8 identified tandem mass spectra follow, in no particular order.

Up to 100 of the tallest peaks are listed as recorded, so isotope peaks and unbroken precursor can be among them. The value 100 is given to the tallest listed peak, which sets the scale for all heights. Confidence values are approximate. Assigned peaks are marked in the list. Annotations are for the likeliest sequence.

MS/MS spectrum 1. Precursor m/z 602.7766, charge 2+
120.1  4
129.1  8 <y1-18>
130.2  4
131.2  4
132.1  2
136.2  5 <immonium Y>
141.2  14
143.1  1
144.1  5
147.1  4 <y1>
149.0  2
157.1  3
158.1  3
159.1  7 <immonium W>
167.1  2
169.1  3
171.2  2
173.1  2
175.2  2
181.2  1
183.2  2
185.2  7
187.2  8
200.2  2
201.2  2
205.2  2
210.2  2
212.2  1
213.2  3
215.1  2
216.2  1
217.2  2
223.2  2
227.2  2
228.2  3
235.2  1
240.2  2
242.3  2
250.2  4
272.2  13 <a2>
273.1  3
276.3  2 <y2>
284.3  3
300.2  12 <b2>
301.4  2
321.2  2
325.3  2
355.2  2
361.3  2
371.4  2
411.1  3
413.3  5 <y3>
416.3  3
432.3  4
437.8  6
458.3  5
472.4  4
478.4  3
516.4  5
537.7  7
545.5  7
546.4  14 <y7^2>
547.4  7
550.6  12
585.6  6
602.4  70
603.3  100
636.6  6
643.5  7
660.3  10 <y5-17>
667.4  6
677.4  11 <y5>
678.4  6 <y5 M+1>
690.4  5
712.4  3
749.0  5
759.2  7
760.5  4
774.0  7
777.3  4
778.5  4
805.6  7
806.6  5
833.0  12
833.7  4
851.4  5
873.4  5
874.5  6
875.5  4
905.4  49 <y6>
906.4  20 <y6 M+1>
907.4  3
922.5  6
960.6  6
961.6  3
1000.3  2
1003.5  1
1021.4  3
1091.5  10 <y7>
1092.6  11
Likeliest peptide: LWC[+125.0477]TYHEK
Estimated confidence: 90%
Source protein: Aldo-keto reductase family 1 member B1 (AKR1B1, P15121)
Organism: Homo sapiens

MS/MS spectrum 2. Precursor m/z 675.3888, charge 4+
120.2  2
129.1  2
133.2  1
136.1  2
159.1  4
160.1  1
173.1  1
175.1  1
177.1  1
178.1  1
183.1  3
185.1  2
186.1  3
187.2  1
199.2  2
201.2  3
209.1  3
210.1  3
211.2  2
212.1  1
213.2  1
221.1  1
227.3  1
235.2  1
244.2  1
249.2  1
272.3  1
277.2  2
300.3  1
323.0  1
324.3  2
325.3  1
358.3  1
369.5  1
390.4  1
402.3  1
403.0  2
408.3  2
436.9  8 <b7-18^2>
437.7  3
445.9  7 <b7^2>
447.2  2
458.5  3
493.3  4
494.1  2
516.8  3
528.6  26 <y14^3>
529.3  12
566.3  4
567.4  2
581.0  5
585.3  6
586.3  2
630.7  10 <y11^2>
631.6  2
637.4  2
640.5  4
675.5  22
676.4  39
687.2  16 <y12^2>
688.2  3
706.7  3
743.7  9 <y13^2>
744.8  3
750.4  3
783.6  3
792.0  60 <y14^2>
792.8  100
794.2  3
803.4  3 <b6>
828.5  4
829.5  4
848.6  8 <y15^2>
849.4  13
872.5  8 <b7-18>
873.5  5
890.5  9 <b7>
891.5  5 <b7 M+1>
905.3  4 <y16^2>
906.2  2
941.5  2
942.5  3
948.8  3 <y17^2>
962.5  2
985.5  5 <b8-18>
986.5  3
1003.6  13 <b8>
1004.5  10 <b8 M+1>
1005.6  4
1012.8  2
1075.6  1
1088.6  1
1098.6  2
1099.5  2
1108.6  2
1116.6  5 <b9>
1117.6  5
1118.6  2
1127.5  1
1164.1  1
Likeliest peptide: HPVLC[+125.0477]QSLLPILVQHITGPVRPR
Estimated confidence: 90%
Source protein: Myb-binding protein 1A (MYBBP1A, Q9BQG0)
Organism: Homo sapiens

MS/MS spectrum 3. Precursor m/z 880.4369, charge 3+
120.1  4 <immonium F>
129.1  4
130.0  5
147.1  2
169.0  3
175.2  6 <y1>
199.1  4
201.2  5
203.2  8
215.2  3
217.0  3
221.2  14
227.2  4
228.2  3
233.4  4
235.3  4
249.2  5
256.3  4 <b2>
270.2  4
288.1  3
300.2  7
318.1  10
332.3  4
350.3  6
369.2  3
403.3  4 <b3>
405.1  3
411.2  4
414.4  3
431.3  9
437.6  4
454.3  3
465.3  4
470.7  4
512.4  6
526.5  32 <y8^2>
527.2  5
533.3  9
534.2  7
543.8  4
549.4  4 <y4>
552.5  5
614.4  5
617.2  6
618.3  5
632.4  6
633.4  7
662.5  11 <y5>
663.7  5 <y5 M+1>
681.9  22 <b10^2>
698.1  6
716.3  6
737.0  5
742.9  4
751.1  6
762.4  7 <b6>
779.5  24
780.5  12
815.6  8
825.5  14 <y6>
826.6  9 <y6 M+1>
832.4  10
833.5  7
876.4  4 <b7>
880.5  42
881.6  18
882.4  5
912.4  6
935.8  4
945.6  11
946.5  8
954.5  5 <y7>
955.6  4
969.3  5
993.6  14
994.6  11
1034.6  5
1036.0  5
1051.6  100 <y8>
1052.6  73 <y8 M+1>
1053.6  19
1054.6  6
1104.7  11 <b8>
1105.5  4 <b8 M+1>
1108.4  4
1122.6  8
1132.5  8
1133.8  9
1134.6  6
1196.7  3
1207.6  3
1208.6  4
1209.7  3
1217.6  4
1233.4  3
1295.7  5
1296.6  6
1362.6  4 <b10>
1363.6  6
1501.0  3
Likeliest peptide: RVFIMDNC[+125.0477]EELIPEYLNFIR
Estimated confidence: 90%
Source protein: Heat shock protein HSP 90-alpha (HSP90AA1, P07900)
Organism: Homo sapiens

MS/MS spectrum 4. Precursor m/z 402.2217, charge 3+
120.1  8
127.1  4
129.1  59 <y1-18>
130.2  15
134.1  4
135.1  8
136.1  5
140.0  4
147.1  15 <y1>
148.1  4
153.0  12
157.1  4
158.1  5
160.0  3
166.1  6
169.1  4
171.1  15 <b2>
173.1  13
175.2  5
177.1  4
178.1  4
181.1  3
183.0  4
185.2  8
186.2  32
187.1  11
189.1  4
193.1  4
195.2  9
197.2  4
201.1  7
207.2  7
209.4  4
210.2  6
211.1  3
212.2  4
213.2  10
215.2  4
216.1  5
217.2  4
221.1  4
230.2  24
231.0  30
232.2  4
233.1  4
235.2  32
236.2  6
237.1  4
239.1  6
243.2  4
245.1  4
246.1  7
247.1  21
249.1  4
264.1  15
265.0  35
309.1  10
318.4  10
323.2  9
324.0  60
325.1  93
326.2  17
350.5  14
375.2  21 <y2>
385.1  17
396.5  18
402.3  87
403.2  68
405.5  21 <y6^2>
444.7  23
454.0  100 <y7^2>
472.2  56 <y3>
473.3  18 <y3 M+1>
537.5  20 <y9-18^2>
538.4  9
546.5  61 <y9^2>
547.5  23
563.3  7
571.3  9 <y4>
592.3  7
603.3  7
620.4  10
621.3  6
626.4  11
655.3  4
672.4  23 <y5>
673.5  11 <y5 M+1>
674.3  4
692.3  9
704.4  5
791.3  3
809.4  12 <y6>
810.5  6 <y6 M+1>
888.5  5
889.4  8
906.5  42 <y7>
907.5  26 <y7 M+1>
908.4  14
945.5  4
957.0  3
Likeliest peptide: IGKPHTVPC[+125.0477]K
Estimated confidence: 90%
Source protein: Small ribosomal subunit protein uS5 (RPS2, P15880)
Organism: Homo sapiens

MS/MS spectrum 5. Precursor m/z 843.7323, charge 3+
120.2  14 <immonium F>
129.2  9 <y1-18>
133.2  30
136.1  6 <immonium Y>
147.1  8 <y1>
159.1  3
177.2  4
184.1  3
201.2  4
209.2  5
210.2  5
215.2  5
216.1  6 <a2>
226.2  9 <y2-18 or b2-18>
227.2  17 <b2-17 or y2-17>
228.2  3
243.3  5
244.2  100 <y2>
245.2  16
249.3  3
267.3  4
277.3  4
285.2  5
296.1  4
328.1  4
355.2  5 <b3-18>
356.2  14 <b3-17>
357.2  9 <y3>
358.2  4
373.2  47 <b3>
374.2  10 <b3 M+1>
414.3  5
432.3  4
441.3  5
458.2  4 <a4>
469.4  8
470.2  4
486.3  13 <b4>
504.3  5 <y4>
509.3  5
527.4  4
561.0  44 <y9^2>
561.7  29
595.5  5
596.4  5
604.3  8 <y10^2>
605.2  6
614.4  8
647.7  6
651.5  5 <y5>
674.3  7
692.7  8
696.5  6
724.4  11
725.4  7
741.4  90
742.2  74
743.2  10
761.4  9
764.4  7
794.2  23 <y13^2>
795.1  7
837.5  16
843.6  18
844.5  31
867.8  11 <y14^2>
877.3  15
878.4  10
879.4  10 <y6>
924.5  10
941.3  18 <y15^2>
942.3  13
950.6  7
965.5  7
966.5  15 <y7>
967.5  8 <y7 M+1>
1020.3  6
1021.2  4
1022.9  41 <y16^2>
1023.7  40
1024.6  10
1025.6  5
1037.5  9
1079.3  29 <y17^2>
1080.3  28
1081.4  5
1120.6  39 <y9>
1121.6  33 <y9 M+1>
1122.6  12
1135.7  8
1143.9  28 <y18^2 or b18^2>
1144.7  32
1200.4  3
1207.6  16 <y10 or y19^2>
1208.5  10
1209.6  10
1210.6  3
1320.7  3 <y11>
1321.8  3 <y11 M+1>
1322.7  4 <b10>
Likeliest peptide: DQELYFFHELSPGSC[+125.0477]FFLPK
Estimated confidence: 90%
Source protein: Threonine--tRNA ligase 1, cytoplasmic (TARS1, P26639)
Organism: Homo sapiens

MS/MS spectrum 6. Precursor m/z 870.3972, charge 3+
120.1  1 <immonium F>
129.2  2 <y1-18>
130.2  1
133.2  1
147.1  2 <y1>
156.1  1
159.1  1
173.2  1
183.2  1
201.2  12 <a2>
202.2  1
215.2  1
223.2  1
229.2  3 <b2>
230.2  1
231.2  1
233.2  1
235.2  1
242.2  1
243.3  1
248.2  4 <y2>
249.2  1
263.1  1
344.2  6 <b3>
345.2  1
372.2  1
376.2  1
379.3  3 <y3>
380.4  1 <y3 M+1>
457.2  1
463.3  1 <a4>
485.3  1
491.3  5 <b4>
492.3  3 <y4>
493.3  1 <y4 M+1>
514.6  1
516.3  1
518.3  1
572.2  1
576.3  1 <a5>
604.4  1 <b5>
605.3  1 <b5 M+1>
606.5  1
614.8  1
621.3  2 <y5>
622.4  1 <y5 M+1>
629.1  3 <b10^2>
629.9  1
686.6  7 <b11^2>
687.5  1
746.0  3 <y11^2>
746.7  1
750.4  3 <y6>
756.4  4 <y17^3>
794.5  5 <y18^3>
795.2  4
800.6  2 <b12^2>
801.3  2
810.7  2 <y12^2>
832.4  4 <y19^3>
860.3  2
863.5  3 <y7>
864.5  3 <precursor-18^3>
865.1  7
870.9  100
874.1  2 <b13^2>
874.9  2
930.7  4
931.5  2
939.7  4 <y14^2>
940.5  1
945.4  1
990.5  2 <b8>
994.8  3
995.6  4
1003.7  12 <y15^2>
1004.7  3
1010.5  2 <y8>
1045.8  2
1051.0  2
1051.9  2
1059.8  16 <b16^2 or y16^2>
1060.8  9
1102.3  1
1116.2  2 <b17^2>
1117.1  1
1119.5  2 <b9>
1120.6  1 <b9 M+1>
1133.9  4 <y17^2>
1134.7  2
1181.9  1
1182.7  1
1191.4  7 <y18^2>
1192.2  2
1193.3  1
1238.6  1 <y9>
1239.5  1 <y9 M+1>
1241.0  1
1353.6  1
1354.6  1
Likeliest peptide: DIDFLKEEEHDC[+125.0477]FLEEIMTK
Estimated confidence: 90%
Source protein: Inosine-5'-monophosphate dehydrogenase 2 (IMPDH2, P12268)
Organism: Homo sapiens

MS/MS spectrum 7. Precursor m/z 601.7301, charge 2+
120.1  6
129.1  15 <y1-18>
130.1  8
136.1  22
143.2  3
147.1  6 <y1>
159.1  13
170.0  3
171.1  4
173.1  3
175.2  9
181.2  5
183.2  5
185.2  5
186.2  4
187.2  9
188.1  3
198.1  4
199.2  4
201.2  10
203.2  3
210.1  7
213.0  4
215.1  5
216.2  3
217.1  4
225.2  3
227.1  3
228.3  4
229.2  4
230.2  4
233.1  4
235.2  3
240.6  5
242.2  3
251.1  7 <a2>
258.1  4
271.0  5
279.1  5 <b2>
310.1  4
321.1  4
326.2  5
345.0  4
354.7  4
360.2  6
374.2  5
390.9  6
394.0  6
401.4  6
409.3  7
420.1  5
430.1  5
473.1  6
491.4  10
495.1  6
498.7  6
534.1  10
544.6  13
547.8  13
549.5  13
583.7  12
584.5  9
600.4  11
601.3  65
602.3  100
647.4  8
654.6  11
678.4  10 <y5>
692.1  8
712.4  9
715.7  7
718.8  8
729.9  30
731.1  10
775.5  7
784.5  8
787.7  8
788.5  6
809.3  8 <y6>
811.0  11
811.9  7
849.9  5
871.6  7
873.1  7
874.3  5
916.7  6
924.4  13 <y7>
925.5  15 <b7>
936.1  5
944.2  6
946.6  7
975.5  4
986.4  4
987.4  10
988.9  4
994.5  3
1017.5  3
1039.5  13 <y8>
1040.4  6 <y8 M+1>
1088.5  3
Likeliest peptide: YDDMATC[+125.0477]MK
Estimated confidence: 90%
Source protein: 14-3-3 protein theta (YWHAQ, P27348)
Organism: Homo sapiens

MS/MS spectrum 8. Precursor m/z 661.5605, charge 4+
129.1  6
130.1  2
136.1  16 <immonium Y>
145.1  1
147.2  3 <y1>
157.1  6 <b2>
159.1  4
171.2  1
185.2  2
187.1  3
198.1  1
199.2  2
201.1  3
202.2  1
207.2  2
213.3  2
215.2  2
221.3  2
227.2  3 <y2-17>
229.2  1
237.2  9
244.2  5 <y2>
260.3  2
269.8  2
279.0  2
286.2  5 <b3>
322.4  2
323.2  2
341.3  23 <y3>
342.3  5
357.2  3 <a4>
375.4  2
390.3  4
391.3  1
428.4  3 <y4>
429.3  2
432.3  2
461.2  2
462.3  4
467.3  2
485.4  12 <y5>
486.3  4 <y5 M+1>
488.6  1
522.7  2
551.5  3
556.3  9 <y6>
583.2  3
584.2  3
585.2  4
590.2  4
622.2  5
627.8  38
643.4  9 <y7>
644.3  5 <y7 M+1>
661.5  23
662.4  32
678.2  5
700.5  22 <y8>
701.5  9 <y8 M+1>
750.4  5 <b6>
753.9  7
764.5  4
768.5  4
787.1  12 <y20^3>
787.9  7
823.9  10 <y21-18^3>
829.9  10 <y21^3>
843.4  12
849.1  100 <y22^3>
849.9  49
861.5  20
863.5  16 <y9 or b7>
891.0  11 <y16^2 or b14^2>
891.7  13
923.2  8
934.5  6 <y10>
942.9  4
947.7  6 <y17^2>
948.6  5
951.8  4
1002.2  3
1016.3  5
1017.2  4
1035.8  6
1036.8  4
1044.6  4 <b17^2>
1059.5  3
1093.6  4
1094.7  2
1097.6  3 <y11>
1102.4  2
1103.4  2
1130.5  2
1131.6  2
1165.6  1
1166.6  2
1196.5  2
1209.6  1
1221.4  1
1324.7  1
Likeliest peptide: VGEVC[+125.0477]HITC[+125.0477]KPEYAYGSAGSPPK
Estimated confidence: 90%
Source protein: Peptidyl-prolyl cis-trans isomerase FKBP4 (FKBP4, Q02790)
Organism: Homo sapiens

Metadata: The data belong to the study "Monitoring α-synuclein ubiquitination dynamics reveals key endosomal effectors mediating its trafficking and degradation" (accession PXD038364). Derived from Homo sapiens. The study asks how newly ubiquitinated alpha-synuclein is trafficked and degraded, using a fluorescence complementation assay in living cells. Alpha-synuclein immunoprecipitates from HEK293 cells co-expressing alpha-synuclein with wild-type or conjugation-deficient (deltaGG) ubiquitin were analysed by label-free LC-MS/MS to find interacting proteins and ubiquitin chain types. Digestion: trypsin. Fragments were measured at unit resolution, so match them within 0.5 m/z.